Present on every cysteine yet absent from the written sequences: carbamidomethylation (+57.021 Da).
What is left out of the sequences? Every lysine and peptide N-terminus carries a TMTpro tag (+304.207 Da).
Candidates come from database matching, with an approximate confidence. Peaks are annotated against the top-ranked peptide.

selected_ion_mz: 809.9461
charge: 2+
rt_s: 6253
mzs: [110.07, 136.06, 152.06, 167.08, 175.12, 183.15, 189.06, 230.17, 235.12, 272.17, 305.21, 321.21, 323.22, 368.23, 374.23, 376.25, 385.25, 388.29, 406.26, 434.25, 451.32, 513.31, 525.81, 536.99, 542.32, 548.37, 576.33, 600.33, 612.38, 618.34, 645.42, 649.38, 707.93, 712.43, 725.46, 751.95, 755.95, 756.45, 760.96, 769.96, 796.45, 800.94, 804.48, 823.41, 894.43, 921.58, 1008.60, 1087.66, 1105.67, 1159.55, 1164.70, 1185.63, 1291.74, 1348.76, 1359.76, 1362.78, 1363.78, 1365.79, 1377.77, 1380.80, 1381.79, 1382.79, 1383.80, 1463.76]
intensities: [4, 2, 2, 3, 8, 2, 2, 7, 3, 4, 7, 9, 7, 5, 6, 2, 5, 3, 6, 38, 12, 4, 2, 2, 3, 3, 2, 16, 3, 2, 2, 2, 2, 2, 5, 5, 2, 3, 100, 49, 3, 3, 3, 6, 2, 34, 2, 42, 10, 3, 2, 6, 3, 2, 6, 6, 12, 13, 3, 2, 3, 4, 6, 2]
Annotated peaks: 175.12 [y1] | 385.25 [y3] | 513.31 [y4] | 612.38 [y5] | 725.46 [y6] | 921.58 [y8] | 1185.63 [y10] | 434.25 [b1] | 894.43 [b5] | 368.23 [y3-NH3] | 1087.66 [y10-H3PO4] | 600.33 [b3-H3PO4] | 796.45 [b5-H3PO4] | 1008.60 [b7-H3PO4] | 406.26 [a1] | 760.96 [p-H3PO4++] | 800.94 [p-H2O++] | 305.21 [whole tag]
What it could be:
1. EPS[Phospho]PVLVQPLR: 98%
Elemental formula: C64[13C]7H121N16[15N]2O22P
Theoretical neutral mass: 1617.8816 Da
Precursor mass error: -2.4 ppm
Share of listed intensity explained: 55%
Bond coverage: 7 of 10
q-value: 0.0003
Observed mass: 1617.878 Da
Order not shown by the fragments: P2-S3, P4-V5, P9-L10

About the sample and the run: The protease used was trypsin. The fragments were produced by HCD.